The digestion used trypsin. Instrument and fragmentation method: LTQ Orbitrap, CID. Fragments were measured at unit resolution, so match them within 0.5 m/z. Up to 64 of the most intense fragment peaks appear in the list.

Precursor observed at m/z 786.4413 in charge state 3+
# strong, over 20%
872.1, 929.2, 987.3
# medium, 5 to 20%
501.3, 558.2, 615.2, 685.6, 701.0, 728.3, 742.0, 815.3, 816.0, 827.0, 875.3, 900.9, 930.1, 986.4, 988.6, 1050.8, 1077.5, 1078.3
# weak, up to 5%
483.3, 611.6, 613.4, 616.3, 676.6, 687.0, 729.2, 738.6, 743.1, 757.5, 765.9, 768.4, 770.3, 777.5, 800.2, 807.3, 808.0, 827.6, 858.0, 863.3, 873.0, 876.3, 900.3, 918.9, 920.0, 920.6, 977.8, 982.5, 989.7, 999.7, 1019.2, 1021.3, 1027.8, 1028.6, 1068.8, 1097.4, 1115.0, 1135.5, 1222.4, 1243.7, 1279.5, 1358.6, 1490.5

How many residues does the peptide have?
Residues: 23.

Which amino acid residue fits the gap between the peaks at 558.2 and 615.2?
The gap equals 57.0 and corresponds to glycine (G), which has a residue mass of 57.0.

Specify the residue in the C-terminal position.
That is lysine (K).

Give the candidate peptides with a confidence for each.
1) SGLKDPNRPIGSFLFLGPTGVGK [very high, 99%]

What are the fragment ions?
558.2 [y6], 615.2 [y7], 728.3 [y8], 875.3 [y9], 988.6 [y10], 929.2 [y18 2+], 986.4 [y19 2+], 501.3 [b5], 742.0 [b14 2+], 815.3 [b15 2+], 872.1 [b16 2+], 900.9 [b17 2+], 999.7 [b19 2+], 1027.8 [b20 2+], 1077.5 [b21 2+], 616.3 [y7 isotope], 729.2 [y8 isotope], 876.3 [y9 isotope], 989.7 [y10 isotope]

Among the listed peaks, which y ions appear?
y6, y7, y8, y9, y10, y18 and y19.

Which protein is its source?
ATP-dependent Clp protease ATP-binding subunit ClpC (C8U37_12244, A0A2T5IC84), residues 536 to 558.

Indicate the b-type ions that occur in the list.
b5, b14, b15, b16, b17, b19, b20 and b21.

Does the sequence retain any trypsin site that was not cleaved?
Total missed: 1 (after K4).